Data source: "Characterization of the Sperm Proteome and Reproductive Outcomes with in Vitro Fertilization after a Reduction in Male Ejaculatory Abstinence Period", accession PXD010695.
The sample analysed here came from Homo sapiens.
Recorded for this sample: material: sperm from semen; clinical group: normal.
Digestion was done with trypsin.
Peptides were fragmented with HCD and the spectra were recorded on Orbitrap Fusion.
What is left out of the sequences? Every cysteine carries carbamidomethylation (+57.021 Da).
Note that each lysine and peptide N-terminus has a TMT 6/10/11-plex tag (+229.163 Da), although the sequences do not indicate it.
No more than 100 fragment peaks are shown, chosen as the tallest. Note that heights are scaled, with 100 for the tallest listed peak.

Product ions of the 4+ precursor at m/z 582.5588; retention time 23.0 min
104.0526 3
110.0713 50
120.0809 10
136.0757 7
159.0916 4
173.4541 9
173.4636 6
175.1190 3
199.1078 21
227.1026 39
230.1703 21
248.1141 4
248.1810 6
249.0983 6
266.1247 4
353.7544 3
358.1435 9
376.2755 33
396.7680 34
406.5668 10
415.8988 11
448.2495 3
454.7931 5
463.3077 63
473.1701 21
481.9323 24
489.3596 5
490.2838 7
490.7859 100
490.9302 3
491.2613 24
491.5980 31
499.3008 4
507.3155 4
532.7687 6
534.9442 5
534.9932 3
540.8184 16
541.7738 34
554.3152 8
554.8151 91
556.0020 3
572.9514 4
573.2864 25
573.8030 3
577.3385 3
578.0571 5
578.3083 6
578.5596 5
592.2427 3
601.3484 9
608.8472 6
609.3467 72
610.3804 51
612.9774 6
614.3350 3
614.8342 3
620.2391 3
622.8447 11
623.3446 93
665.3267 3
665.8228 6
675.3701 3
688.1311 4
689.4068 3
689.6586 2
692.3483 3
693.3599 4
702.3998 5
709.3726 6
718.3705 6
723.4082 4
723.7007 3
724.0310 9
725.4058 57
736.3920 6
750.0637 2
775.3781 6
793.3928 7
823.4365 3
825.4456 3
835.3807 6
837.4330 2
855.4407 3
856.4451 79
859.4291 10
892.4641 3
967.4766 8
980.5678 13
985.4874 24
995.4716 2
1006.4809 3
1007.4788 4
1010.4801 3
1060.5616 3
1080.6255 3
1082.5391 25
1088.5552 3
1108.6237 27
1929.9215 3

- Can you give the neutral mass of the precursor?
  The value is 2326.206 Da, the product of (m/z − 1.00728) and 4.

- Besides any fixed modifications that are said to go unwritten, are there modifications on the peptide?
  No.

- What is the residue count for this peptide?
  Number of residues: 13.

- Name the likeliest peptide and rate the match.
  KFMDQHPEMDFSK (confidence 99%)

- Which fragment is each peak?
  104.0526 immonium M
110.0713 immonium H
120.0809 immonium F
199.1078 internal PE-CO
227.1026 internal PE
230.1703 tag ion
266.1247 internal QH
358.1435 internal PEM
376.2755 y1+
415.8988 b6+++
448.2495 b7+++
463.3077 y2+
473.1701 internal PEMD
490.7859 b4++
491.2613 b8+++
491.5980 b8+++ isotope
532.7687 y7-H2O++
534.9442 b9+++
541.7738 y7++
554.8151 b5++
573.2864 b10+++
578.0571 p-H2O++++
578.3083 p-NH3++++
578.5596 p-NH3++++ isotope
610.3804 y3+
614.3350 b6-H2O++
614.8342 b6-NH3++
620.2391 internal PEMDF
623.3446 b6++
665.3267 y9-H2O++
665.8228 y9-NH3++
725.4058 y4+
736.3920 b8++
793.3928 b9-NH3++
856.4451 y5+
859.4291 b10++
967.4766 y6-H2O+
980.5678 b4+
985.4874 y6+
1080.6255 a5+
1082.5391 y7+
1108.6237 b5+

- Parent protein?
  Nuclear migration protein nudC (NUDC, Q9Y266), residues 315 to 327.

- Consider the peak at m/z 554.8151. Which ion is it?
  m/z 554.8151 is due to b5++, that is, the first 5 residues (KFMDQ), charge 2+.